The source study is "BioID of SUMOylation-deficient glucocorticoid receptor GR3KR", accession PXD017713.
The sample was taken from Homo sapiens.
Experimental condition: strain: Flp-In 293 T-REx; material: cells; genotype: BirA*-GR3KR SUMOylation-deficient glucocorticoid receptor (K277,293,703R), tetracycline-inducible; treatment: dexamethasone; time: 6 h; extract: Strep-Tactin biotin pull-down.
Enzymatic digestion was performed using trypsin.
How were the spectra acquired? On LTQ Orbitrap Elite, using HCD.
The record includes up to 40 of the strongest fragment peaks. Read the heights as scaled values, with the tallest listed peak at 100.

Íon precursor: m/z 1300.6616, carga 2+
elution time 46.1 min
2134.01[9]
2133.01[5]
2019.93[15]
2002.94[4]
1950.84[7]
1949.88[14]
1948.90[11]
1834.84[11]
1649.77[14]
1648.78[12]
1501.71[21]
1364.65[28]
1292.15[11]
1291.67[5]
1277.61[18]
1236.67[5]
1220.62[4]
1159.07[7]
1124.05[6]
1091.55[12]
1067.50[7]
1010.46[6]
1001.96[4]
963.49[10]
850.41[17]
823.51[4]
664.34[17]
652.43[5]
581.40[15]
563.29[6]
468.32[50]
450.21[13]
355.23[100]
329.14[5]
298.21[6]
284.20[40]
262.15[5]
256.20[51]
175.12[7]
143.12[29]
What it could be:
  (+57.02)-LIALLANGEFHSGEQLGETLGMSR (0.75)
  something else (0.25)
Precursor neutral mass: 2599.309 Da
Matched peaks: 175.12 is y1 +R, 262.15 is y2 +S, 450.21 is y4 +GM, 563.29 is y5 +L, 664.34 is y6 +T, 850.41 is y8 +GE, 963.49 is y9 +L, 1091.55 is y10 +Q, 1277.61 is y12 +GE, 1364.65 is y13 +S, 1501.71 is y14 +H, 1648.78 is y15 +F, 1834.84 is y17 +GE, 1948.90 is y18 +N, 2019.93 is y19 +A, 1010.46 is y19++, 2133.01 is y20 +L, 1159.07 is y22++ +AL, 284.20 is b2 +(+57.02)-LI, 355.23 is b3 +A, 468.32 is b4 +L, 581.40 is b5 +L, 652.43 is b6 +A, 823.51 is b8 +NG, 1236.67 is b11 +EFH, 143.12 is a1, 256.20 is a2, 1291.67 is precursor-H2O++, 1292.15 is precursor-NH3++, 298.21 is IAL internal, 1649.77 is y15 isotope, 2134.01 is y20 isotope